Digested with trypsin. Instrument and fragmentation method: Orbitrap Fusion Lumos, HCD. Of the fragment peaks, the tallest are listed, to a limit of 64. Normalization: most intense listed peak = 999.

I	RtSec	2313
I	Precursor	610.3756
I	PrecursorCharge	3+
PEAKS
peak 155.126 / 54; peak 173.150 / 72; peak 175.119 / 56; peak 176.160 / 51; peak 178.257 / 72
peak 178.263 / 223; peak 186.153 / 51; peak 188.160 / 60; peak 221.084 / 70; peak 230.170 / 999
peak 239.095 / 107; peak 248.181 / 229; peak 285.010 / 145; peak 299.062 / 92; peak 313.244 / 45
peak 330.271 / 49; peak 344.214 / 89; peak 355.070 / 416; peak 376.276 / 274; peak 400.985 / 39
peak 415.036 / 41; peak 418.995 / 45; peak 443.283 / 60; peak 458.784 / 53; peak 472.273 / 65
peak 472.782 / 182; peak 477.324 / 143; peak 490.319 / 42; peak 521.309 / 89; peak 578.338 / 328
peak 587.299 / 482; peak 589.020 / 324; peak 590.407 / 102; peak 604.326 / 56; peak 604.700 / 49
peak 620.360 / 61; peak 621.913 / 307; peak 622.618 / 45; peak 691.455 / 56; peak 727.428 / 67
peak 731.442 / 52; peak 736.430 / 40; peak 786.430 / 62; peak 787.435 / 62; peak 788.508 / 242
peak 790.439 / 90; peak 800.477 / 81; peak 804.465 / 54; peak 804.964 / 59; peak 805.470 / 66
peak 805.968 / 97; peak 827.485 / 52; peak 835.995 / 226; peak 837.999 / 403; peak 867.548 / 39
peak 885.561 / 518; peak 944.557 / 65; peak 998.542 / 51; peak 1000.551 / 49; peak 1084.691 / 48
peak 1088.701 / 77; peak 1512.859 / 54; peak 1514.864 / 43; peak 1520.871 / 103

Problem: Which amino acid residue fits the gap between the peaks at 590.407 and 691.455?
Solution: The gap is 101.048, which matches threonine (T), residue mass 101.048.

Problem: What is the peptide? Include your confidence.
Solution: (+229.16)-NQDK(+229.16)PPTLTK(+229.16)
Confidence: 0.99

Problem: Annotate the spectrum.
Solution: 230.170 cleaved tag; 885.561 y6; 587.299 b3; 621.913 y7++; 376.276 y1; 788.508 y5; 472.782 b4++; 477.324 y2; 590.407 y3; 521.309 b5++; 344.214 b1; 727.428 b9++; 472.273 b2; 944.557 b4; 620.360 b7++; 443.283 y6++; 691.455 y4; 604.700 precursor-NH3+++; 867.548 y6-H2O

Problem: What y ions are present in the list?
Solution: y1, y2, y3, y4, y5, y6 and y7.

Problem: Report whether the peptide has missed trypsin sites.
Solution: The peptide contains none.